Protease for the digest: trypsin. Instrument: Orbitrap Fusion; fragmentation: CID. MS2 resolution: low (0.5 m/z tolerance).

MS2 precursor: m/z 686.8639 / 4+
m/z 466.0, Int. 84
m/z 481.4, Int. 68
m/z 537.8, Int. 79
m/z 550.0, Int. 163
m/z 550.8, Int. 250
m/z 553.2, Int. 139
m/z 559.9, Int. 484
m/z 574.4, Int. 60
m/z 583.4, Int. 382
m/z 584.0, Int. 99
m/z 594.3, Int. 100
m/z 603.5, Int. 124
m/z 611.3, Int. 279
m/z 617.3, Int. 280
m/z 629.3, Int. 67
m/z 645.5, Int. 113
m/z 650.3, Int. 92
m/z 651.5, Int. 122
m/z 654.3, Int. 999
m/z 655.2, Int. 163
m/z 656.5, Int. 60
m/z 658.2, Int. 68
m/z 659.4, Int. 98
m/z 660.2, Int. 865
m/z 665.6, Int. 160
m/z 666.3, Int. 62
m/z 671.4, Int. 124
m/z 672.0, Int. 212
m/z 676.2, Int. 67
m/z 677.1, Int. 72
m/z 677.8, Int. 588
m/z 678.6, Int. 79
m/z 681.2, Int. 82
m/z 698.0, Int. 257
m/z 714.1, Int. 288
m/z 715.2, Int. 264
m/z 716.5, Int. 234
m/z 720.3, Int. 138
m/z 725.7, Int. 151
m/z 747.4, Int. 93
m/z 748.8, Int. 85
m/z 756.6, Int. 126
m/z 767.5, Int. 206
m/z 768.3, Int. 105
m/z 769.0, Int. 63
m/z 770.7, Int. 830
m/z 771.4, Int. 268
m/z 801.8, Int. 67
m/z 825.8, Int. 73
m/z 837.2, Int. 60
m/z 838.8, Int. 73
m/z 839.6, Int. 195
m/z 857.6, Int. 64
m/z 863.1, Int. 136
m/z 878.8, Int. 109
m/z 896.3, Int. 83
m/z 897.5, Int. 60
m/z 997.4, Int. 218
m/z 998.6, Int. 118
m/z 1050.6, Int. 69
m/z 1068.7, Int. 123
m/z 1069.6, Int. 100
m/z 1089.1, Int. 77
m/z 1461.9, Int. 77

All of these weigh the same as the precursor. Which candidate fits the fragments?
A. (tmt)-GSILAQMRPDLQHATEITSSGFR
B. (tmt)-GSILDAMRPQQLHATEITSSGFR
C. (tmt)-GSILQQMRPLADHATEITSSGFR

B, i.e. (tmt)-GSILDAMRPQQLHATEITSSGFR.

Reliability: near certain
Explained peaks:
- y4+, 466.0
- y5+, 553.2
- b13+++, 559.9
- b14+++, 583.4
- y11-H2O++, 594.3
- y11++, 603.5
- b15+++, 617.3
- y6+, 654.3
- y6+ isotope, 655.2
- y12++ or b16+++, 660.2
- b11++, 714.1
- y7+, 767.5
- y7+ isotope, 768.3
- b12++, 770.7
- b13++, 838.8
- b22+++, 857.6
- y8+, 896.3
- y8+ isotope, 897.5
- y9+, 997.4
- y9+ isotope, 998.6
- y10-H2O+, 1050.6
- y10+, 1068.7
- y10+ isotope, 1069.6